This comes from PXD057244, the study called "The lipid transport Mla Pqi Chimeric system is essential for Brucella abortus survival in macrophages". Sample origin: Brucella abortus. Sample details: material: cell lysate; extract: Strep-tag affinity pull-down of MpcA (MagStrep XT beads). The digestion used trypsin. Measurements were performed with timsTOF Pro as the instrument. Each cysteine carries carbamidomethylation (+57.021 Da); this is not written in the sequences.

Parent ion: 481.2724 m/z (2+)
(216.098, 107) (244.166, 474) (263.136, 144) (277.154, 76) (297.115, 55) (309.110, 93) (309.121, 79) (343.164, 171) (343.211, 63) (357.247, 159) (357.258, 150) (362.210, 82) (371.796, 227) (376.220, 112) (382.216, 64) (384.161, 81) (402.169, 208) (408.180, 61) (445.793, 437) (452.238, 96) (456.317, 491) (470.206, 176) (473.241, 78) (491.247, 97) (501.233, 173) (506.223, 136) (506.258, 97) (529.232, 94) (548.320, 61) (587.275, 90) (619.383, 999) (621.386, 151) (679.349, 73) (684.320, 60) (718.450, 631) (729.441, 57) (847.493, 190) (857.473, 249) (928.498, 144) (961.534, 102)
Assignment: NEVYVLPK 99%
Modified residues: none | Formula: C45H72N10O13 | Precursor error: +2.3 ppm | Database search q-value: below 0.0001 | Protein match: Adenosylhomocysteinase (ahcY, Q57AG3) | Location: 415-422 | Organism: Brucella abortus | Order taken from the database: P7-K8
Fragment ions: 244.166 = y2 | 357.247 = y3 | 456.317 = y4 | 619.383 = y5 | 718.450 = y6 | 847.493 = y7 | 343.164 = b3 | 506.223 = b4 | 587.275 = b5-H2O | 216.098 = a2 | 961.534 = parent | 362.210 = VYV internal | 491.247 = EVYV internal